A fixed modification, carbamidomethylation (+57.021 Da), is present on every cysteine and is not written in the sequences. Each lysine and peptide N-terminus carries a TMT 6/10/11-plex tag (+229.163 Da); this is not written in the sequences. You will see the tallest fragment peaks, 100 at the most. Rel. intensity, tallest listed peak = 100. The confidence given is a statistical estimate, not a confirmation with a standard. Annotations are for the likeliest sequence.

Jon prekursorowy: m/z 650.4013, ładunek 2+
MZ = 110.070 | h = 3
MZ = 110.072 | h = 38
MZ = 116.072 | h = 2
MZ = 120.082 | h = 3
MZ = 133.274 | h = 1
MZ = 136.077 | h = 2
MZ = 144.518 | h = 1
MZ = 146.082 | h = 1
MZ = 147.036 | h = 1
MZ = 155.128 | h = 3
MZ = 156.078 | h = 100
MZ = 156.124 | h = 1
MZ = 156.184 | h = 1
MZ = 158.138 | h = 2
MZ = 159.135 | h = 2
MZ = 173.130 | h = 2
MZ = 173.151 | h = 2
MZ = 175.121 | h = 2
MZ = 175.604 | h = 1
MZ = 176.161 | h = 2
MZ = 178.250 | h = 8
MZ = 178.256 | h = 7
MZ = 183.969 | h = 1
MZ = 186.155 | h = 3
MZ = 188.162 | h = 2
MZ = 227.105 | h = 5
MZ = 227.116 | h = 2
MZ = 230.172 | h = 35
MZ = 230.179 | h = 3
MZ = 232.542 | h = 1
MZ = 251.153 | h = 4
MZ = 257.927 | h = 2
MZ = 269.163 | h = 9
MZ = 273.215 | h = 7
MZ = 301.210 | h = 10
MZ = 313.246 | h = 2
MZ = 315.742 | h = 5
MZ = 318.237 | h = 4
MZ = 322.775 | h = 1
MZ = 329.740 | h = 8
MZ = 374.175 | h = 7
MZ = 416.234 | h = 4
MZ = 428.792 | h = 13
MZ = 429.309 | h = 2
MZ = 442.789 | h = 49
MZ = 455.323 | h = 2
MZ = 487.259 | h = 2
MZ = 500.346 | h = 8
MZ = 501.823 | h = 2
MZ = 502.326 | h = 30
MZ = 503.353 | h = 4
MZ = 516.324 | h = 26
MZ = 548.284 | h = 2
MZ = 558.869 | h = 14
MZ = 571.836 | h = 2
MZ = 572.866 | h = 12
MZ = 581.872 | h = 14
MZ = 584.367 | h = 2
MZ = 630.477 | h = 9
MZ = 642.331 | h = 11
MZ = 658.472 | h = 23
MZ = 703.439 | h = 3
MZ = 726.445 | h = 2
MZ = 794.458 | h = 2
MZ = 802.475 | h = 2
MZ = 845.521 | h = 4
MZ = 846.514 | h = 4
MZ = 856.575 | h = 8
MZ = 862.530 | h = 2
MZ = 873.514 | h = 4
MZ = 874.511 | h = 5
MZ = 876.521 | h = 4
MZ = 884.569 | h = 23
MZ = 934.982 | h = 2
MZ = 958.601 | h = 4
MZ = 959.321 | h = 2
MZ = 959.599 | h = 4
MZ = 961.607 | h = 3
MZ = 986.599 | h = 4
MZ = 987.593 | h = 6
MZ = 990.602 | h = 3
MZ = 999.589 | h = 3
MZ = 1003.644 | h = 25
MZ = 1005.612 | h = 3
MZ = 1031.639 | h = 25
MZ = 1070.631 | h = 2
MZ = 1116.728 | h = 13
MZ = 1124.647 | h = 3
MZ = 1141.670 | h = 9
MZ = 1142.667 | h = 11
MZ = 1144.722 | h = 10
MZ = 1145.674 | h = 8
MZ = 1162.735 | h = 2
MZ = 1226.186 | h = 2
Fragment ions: {"156.08": "y1 +H", "269.16": "y2 +L", "416.23": "y3 +F", "642.33": "y5 +PE", "999.59": "y6 +K", "301.21": "b1 +A", "658.47": "b2 +K", "884.57": "b4 +PE", "442.79": "b4^2", "1031.64": "b5 +F", "516.32": "b5^2", "1144.72": "b6 +L", "572.87": "b6^2", "251.15": "y2-18", "273.22": "a1", "630.48": "a2", "856.58": "a4", "1003.64": "a5", "1116.73": "a6", "227.11": "internal PE", "374.18": "internal PEF", "455.32": "internal KP", "487.26": "internal PEFL", "584.37": "internal KPE", "110.07": "H immonium", "120.08": "F immonium", "230.17": "whole tag"}
Suggested sequence: AKPEFLH
Match confidence: fairly high
Other candidates: none found
PTMs: only the fixed ones | Calculated monoisotopic mass: 1298.7753 Da | Precursor mass error: +9.8 ppm | Intensity explained: 64% | Bond coverage: 5 of 6

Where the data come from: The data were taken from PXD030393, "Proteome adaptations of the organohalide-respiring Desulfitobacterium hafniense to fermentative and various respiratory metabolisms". Species sampled: Desulfitobacterium hafniense DCB-2. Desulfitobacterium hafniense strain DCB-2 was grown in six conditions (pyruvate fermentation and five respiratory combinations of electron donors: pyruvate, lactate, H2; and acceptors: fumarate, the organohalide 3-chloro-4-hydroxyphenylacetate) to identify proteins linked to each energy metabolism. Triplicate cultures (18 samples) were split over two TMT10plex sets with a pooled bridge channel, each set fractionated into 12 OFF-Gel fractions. Sample conditions: strain: DCB-2; material: cells; extract: OFF-Gel peptide fraction; fraction: 10. The proteins underwent trypsin digestion. Peptides were fragmented with HCD and the spectra were recorded on Orbitrap Fusion Lumos.